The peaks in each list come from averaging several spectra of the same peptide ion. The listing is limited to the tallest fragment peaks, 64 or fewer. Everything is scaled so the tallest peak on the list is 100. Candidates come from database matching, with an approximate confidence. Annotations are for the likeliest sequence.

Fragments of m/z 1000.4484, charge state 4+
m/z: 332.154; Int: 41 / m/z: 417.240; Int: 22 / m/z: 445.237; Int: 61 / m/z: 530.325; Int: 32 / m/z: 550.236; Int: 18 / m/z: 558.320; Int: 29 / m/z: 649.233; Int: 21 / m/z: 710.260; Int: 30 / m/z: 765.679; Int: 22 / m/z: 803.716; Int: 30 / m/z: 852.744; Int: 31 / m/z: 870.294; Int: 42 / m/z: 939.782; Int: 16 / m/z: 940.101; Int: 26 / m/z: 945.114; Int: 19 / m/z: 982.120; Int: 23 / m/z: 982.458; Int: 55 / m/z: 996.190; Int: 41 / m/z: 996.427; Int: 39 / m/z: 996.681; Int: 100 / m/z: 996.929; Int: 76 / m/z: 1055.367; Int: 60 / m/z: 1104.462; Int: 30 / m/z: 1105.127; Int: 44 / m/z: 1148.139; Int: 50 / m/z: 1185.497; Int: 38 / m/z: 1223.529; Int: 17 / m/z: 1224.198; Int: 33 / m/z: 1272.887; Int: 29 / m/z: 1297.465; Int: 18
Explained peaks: b(4) (445.237) | y(9) (1055.367) | b(26)+++ isotope (982.458) | y(7) (870.294) | b(3) (332.154) | y(31)+++ (1185.497) | a(5) (530.325) | y(6) (710.260) | b(5) (558.320) | b(26)+++ (982.120) | b(21)+++ (765.679) | a(4) (417.240) | y(11)++ (649.233) | y(5) (550.236) | y(11) (1297.465)
Matches:
- SPFIIMDDADVDHAVELAHFALFFNQGQC(cam)C(cam)C(cam)AGSR (prob. 90%)
Intensity explained: 47%
Bond coverage: 9 of 34
Order not shown by the fragments: S1-F3, M6-A21, L22-F24, N25-Q26, G27-Q28, C31-R35

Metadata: The sample is from Zea mays. Fragmentation type: CID.